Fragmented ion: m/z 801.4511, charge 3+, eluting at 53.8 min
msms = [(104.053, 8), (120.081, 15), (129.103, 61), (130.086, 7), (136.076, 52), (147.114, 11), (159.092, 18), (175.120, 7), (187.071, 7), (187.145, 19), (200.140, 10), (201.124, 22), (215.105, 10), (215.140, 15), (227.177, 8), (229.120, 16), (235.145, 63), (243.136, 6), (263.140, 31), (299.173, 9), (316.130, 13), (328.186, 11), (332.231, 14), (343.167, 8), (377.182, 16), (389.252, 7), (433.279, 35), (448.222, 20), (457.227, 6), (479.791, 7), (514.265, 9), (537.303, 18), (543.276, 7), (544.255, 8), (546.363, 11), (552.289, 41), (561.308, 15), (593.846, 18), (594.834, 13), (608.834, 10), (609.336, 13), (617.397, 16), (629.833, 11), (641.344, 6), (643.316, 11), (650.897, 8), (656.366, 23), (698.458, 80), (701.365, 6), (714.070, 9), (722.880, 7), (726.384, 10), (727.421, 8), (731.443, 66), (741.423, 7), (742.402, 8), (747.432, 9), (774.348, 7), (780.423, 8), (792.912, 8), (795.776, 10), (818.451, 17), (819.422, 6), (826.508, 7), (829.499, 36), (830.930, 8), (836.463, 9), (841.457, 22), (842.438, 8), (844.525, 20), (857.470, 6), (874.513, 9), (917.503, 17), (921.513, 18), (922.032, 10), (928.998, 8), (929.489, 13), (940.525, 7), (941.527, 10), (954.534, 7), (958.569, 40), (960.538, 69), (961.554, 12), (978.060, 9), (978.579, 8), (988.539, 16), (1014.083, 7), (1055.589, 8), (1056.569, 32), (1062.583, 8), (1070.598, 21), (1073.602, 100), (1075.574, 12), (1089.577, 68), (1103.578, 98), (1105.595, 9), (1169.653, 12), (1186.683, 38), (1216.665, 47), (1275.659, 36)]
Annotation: 129.103 (y1-H2O) | 130.086 (y1-NH3) | 136.076 (Y immonium) | 147.114 (y1) | 187.071 (AD internal) | 187.145 (IT-CO internal) | 201.124 (EV-CO internal) | 215.140 (IT internal) | 227.177 (II internal) | 229.120 (EV internal) | 235.145 (a2) | 263.140 (b2) | 299.173 (NAL internal) | 332.231 (y3) | 377.182 (b3) | 433.279 (y4) | 448.222 (b4) | 479.791 (y9(2+)) | 537.303 (y10(2+)) | 543.276 (b10-H2O(2+)) | 546.363 (y5) | 552.289 (b10(2+)) | 561.308 (b5) | 593.846 (y11(2+)) | 608.834 (b11(2+)) | 609.336 (b11(2+) M+1) | 617.397 (y6) | 656.366 (b12-H2O(2+)) | 714.070 (y20(3+)) | 722.880 (b13(2+)) | 731.443 (y7) | 795.776 (parent-NH3(3+)) | 818.451 (b7) | 826.508 (y8-H2O) | 836.463 (b15(2+)) | 844.525 (y8) | 857.470 (y16(2+)) | 917.503 (b8) | 921.513 (y17(2+)) | 928.998 (b17(2+)) | 941.527 (y9-NH3) | 958.569 (y9) | 978.060 (y18(2+)) | 988.539 (b9) | 1055.589 (y10-H2O) | 1056.569 (y10-NH3) | 1070.598 (y20(2+)) | 1073.602 (y10) | 1103.578 (b10) | 1169.653 (y11-NH3) | 1186.683 (y11) | 1216.665 (b11)
Putative peptide: YVNALKEVADIIDNLNAITGKK - very high, 99%
Modifications: none; Elemental formula: C107H180N28O34; Monoisotopic mass: 2401.3217 Da; Precursor mass error: +4.1 ppm; Matched intensity: 64%; Backbone bonds with an ion: 19 of 21; Species: Methanococcus maripaludis; Order not shown by the fragments: Y1-V2, G20-K21

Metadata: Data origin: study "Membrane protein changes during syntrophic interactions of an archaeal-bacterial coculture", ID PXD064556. The study's record names Nitratidesulfovibrio vulgaris str. Hildenborough and Methanococcus maripaludis S2. The sample: treatment: monoculture; material: whole cells; medium: CCMA medium, anaerobic, 37 °C; time: stationary phase. Proteolytic enzyme: trypsin. Mass spectrometer Orbitrap Exploris 480, fragmentation HCD.